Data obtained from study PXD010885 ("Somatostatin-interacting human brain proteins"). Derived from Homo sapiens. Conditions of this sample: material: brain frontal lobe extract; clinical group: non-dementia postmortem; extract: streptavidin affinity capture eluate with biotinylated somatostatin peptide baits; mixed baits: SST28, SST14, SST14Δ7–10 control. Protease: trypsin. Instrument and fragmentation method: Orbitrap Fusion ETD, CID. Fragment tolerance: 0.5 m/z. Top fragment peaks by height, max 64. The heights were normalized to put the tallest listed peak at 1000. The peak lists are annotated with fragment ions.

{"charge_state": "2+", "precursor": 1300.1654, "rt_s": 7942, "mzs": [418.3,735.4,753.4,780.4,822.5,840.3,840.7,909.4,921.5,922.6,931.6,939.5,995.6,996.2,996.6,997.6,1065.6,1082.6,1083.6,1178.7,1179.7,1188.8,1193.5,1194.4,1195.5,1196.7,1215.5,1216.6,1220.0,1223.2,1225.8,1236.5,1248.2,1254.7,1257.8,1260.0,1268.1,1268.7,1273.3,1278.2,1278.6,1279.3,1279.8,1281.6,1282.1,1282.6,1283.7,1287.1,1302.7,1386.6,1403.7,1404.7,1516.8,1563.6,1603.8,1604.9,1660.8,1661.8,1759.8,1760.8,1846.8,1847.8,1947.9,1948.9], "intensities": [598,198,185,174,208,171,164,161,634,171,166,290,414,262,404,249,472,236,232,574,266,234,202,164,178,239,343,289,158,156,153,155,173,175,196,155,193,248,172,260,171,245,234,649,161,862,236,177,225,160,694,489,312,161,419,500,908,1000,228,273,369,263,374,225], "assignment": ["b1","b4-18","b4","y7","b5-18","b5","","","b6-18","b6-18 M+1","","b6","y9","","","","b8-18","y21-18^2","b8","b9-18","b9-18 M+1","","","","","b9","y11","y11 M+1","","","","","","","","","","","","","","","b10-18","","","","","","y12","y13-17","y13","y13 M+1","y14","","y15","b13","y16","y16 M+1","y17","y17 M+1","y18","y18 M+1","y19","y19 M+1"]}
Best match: (+304.21)-LSFTSVGSITSGYSQSSQVFGR [99%]
Modified residues: an iTRAQ 8-plex tag on the N-terminus; Formula: C107[13C]7H179N30[15N]O38; Monoisotopic mass: 2598.3232 Da; Mass error: -2.7 ppm; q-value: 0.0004; Protein match: Neurofilament light polypeptide (NEFL, P07196); Organism: Homo sapiens; Measured neutral mass: 2598.316 Da; Order taken from the database: S2-F3, G12-Y13, S14-Q15, S16-R22